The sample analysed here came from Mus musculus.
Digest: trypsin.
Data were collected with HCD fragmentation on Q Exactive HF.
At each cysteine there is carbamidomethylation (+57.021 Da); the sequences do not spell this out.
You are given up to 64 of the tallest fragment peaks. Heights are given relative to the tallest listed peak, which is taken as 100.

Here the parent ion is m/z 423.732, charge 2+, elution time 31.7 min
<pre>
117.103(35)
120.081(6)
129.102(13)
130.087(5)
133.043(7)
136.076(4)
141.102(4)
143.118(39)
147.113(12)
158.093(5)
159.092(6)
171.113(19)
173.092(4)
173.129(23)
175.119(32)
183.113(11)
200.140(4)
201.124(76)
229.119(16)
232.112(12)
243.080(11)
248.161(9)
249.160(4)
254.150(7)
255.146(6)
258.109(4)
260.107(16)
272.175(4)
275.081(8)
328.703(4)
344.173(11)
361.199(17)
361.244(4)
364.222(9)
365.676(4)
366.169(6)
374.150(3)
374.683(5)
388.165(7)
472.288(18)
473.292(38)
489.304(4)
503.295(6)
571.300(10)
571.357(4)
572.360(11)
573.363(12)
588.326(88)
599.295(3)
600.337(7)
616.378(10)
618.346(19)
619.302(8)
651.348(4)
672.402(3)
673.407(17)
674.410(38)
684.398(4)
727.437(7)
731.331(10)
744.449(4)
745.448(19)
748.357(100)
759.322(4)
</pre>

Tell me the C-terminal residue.
Lysine (K).

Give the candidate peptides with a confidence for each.
DLEQLTK (98%)

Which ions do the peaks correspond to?
201.12: a_2, 618.35: y_5, 229.12: b_2, 129.10: y_1-H2O, 147.11: y_1, 248.16: y_2, 600.34: y_5-H2O, 130.09: y_1-NH3, 361.24: y_3, 489.30: y_4

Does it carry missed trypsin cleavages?
No site was missed.

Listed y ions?
y1, y2, y3, y4 and y5.

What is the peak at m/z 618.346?
That peak, m/z 618.346, is y_5: the last 5 residues (EQLTK), charge 1+.

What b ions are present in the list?
b2.